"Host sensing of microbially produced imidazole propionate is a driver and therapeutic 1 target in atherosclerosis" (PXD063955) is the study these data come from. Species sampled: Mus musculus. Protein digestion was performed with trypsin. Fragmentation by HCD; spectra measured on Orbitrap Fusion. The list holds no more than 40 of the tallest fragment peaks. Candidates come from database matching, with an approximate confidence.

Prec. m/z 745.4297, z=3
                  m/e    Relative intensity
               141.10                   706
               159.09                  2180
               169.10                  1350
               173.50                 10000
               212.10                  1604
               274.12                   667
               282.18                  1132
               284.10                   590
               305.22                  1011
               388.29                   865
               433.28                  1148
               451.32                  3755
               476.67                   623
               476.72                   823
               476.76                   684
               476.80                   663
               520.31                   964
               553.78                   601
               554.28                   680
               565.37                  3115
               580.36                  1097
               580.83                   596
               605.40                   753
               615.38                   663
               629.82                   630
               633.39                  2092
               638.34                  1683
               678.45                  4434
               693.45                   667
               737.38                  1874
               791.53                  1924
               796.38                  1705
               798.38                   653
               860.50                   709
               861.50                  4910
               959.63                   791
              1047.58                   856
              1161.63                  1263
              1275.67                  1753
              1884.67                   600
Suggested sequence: (+304.21)-QSLIDWNNPAIINK(+304.21)
ID confidence: firm
Modifications: a TMTpro tag on the N-terminus and a TMTpro tag on K14 | Calculated monoisotopic mass: 2233.2716 Da | Mass error: -1.9 ppm | Matched intensity: 58% | Backbone bonds with an ion: 11 of 13 | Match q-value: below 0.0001 | Source protein: Proteasome adapter and scaffold protein ECM29 (Ecpas, Q6PDI5) | Residues the ladder does not order: I4-D5, P9-A10
Matched peaks:
| m/z | ion |
|---|---|
| 141.10 | int(PA-CO) |
| 159.09 | immonium W |
| 169.10 | int(PA) |
| 212.10 | int(NP) |
| 282.18 | int(PAI) |
| 305.22 | tag ion |
| 433.28 | b1 |
| 451.32 | y1 |
| 520.31 | b2 |
| 565.37 | y2 |
| 605.40 | a3 |
| 615.38 | b3-H2O |
| 633.39 | b3 |
| 678.45 | y3 |
| 791.53 | y4 |
| 861.50 | b5 |
| 959.63 | y6 |
| 1047.58 | b6 |
| 1161.63 | b7 |
| 1275.67 | b8 |